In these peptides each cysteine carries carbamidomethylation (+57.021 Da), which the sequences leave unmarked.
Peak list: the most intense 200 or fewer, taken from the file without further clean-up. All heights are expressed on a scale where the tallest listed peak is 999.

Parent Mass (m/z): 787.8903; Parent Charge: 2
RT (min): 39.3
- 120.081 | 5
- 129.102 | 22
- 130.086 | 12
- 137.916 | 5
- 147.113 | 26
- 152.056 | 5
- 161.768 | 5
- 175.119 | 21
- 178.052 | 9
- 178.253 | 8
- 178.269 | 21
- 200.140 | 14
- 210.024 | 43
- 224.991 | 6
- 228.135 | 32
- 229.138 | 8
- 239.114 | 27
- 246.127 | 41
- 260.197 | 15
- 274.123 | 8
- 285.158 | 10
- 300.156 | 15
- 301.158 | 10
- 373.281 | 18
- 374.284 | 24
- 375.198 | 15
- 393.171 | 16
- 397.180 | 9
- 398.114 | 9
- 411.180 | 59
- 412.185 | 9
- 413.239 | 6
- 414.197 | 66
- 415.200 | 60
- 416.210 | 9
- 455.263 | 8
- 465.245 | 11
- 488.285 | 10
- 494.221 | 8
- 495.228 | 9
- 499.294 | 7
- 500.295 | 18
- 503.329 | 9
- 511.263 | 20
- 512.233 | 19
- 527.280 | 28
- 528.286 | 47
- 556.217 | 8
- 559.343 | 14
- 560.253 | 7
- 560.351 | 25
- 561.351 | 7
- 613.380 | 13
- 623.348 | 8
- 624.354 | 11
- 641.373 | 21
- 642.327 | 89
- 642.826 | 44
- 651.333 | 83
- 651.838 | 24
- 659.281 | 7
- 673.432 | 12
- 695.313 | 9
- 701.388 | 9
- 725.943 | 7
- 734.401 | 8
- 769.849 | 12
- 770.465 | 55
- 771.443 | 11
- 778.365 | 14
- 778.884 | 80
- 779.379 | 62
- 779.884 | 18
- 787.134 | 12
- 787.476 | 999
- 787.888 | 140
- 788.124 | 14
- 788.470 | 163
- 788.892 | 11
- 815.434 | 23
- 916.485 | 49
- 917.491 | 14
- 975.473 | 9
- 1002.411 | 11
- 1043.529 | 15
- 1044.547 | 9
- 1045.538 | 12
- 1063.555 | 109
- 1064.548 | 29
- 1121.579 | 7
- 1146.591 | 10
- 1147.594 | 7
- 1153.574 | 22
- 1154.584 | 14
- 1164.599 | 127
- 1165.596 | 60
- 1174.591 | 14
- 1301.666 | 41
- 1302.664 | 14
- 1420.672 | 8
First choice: CLHTFTNNVIAER
Posterior probability: 0.99
Chemical formula: C67H107N21O21S | Calculated mass: 1573.7671 Da | Precursor mass error: -0.7 ppm | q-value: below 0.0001 | Residues whose order the peaks leave open: C1-L2, N8-V9, A11-E12
Ions assigned: 120.081 imm. F | 175.119 y1+ | 239.114 int(HT) | 246.127 a2+ | 274.123 b2+ | 375.198 y3+ | 393.171 b3-H2O+ | 411.180 b3+ | 412.185 b3+ isotope | 413.239 int(VIAE) | 488.285 y4+ | 494.221 b4-H2O+ | 512.233 b4+ | 642.327 y11-H2O++ | 642.826 y11-H2O++ isotope | 651.333 y11++ | 651.838 y11++ isotope | 701.388 y6+ | 778.884 parent-H2O++ | 779.379 parent-H2O++ isotope | 779.884 parent-H2O++ 2nd isotope | 787.888 parent++ | 815.434 y7+ | 916.485 y8+ | 917.491 y8+ isotope | 1045.538 y9-H2O+ | 1063.555 y9+ | 1146.591 y10-H2O+ | 1147.594 y10-H2O+ isotope | 1164.599 y10+ | 1165.596 y10+ isotope | 1301.666 y11+ | 1302.664 y11+ isotope

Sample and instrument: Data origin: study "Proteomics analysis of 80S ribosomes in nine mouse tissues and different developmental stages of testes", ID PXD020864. This one is from Mus musculus. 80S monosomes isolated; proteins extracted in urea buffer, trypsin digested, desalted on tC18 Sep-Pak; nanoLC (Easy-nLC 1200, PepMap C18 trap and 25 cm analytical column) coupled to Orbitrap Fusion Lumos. The sample: material: liver; time: adult; extract: 80S ribosome (monosome) proteins. Cleavage enzyme: trypsin. Instrument = Orbitrap Fusion Lumos; fragmentation = HCD.